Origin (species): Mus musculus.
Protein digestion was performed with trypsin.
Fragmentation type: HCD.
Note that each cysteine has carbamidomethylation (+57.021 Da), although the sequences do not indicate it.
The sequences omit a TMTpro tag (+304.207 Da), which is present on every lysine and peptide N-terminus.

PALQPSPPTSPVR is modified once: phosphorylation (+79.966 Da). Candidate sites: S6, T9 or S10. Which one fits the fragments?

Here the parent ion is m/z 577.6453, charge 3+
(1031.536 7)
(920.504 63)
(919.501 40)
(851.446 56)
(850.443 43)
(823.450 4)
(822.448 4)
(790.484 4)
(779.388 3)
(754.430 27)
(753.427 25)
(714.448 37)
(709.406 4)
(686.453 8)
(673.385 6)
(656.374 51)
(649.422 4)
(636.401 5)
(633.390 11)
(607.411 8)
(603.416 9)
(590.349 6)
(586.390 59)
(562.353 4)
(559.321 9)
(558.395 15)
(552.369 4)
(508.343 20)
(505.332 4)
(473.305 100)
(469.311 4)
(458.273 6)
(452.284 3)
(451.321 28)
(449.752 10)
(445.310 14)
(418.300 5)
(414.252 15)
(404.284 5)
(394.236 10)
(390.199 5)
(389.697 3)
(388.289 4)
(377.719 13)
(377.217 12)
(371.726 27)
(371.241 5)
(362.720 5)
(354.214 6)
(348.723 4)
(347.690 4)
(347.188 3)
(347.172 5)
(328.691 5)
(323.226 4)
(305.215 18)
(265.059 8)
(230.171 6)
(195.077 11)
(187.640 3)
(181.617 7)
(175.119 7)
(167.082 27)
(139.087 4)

The modification must be on S6, not on T9, to fit y7²⁺ at 377.217, y6 at 656.374 and y7 at 753.427. Ion evidence (y7²⁺ at 377.217, y6 at 656.374 and y7 at 753.427) fits S6, not S10. S6 carries the modification: PALQPS[+79.9663]PPTSPVR.

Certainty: 99%
Peak labels: 175.119 (y1) | 265.059 (int PS[+79.9663]) | 305.215 (tag ion) | 328.691 (y6²⁺) | 354.214 (y3-NH3) | 371.241 (y3) | 377.217 (y7²⁺) | 445.310 (a2) | 458.273 (y4) | 473.305 (b2) | 558.395 (a3) | 559.321 (y5) | 586.390 (b3) | 656.374 (y6) | 686.453 (a4) | 714.448 (b4) | 753.427 (y7) | 822.448 (y8-H3PO4) | 919.501 (y9-H3PO4)